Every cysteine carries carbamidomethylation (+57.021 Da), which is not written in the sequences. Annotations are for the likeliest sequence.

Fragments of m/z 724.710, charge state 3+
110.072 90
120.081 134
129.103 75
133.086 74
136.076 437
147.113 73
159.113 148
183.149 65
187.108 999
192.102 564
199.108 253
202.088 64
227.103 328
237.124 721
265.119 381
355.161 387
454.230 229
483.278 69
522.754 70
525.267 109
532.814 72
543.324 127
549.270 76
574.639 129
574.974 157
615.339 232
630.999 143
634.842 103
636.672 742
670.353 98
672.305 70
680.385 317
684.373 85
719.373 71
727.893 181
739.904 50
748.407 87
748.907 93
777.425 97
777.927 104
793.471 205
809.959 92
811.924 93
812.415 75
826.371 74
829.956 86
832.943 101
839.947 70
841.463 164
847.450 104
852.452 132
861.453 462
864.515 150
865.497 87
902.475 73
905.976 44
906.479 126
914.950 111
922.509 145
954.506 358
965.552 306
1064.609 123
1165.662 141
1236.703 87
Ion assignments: 187.108 [y2], 636.672 [y18^3+], 237.124 [a2], 136.076 [imm Y], 355.161 [int PEQ], 265.119 [b2], 954.506 [y18^2+], 227.103 [int PE], 680.385 [y6], 965.552 [y9], 199.108 [int TP], 454.230 [int PEQV], 793.471 [y7], 727.893 [y14^2+], 841.463 [y16^2+], 864.515 [y8], 922.509 [y18-CH4SO^2+], 1165.662 [y11], 543.324 [y5], 1064.609 [y10], 525.267 [int PEQVA], 777.927 [y15^2+ isotope], 832.943 [y16-NH3^2+], 670.353 [y19^3+], 777.425 [y15^2+], 110.072 [imm H], 1236.703 [y12], 532.814 [y10^2+], 719.373 [y14-NH3^2+], 672.305 [int PEQVAM[Oxidation]], 483.278 [y9^2+], 905.976 [y17^2+]
Proposed sequence: YTPEQVAM[Oxidation]ATVTALHRTVPA, probability 99%
Mods: oxidation on M8
Molecular formula: C95H154N26O30S
Order taken from the database: A7-M8, R16-V18, P19-A20

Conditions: Taxon: Homo sapiens. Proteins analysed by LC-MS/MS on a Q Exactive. Conditions of this sample: method: Q Exactive, LC-MS/MS. Fragmentation used: HCD.